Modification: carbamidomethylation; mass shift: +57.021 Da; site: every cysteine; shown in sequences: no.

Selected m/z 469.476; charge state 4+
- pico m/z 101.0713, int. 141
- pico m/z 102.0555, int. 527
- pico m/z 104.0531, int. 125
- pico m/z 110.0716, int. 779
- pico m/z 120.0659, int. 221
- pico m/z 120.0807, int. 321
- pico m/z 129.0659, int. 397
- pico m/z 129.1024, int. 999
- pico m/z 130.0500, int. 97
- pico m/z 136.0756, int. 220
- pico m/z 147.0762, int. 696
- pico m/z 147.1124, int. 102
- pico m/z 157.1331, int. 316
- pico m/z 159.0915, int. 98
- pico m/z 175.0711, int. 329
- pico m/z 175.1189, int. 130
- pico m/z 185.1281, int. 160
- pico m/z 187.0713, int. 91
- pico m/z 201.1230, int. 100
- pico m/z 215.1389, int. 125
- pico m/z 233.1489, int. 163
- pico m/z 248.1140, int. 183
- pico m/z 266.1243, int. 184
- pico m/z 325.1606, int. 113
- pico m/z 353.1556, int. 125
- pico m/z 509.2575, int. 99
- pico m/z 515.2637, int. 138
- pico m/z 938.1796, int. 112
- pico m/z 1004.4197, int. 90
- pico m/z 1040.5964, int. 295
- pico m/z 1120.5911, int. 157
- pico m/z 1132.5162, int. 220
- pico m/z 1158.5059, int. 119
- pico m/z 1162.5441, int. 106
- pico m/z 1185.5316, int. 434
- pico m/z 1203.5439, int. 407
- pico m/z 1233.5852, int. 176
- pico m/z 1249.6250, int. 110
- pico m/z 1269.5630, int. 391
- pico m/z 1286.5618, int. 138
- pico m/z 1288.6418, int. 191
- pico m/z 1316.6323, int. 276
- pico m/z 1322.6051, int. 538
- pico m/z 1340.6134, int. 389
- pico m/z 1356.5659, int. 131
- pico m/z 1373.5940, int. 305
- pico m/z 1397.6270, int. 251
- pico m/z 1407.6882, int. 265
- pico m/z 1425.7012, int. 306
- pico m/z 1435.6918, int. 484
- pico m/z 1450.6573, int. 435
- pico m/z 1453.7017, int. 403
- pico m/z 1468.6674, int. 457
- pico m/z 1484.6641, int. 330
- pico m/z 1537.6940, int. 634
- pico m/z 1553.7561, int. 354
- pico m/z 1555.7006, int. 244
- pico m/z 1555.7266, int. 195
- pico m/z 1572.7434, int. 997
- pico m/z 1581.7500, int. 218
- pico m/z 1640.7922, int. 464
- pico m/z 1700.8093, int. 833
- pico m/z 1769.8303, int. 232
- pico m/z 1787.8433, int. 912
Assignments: y1 = 120.0659, y2 = 233.1489, y10 = 1120.5911, y11 = 1249.6250, y13 = 1435.6918, y14 = 1572.7434, y16 = 1700.8093, y17 = 1787.8433, b2 = 175.0711, y1-H2O = 102.0555, y2-H2O = 215.1389, y14-NH3 = 1555.7266, y17-H2O = 1769.8303, a2 = 147.0762, internal GAH = 266.1243, internal SGAH = 353.1556, imm M = 104.0531, imm H = 110.0716, imm W = 159.0915
Peptide: SSGAHGEEGSARMWKALT (fairly confident, 90%)
Mods: none | Theoretical neutral mass: 1873.8741 Da | Matched intensity: 37% | Bond coverage: 8 of 17 | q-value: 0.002 | Neutral mass: 1873.875 Da

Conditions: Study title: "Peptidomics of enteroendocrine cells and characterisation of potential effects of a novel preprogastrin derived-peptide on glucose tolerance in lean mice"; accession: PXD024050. Taxonomy: Mus musculus. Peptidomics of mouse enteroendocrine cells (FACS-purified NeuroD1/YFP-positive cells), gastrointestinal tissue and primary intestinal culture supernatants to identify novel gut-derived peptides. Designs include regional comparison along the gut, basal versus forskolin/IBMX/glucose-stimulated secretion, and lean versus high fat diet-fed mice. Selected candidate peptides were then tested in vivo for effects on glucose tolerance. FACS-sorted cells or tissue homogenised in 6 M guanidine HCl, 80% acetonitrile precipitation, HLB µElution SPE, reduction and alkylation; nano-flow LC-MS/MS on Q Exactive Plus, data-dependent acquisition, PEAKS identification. No protease was added before measurement.